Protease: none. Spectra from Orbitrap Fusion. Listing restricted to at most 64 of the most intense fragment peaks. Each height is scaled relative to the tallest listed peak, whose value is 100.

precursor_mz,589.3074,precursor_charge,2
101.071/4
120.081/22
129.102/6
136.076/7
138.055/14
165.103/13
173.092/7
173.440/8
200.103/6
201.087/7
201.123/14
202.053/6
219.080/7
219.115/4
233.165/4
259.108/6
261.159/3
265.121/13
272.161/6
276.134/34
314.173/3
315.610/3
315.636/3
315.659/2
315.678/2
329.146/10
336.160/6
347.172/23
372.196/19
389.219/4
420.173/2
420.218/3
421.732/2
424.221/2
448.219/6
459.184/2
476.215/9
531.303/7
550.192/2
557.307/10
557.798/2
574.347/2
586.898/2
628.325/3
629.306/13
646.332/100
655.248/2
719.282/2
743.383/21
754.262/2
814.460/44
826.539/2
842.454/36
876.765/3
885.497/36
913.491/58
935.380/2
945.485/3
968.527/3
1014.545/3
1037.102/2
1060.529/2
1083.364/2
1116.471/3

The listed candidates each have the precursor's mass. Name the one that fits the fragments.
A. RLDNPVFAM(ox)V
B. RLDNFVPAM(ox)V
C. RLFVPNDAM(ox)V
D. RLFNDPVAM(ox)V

D, that is, RLFNDPVAM(ox)V. Ion types: b and y; matched: 6 for A, 7 for B, 6 for C and 10 for D.

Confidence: near certain
Annotated peaks:
646.332 → b5
913.491 → b8
814.460 → a7
842.454 → b7
885.497 → a8
120.081 → Imm-F
743.383 → b6
372.196 → b6^2
201.123 → y2-CH4SO
629.306 → b5-NH3
265.121 → y2
557.307 → p-CH4SO^2
531.303 → b4
219.080 → internal AM(ox)
336.160 → y3
272.161 → y3-CH4SO
233.165 → internal LF-CO
261.159 → internal LF
628.325 → b5-H2O
1060.529 → b9
421.732 → b7^2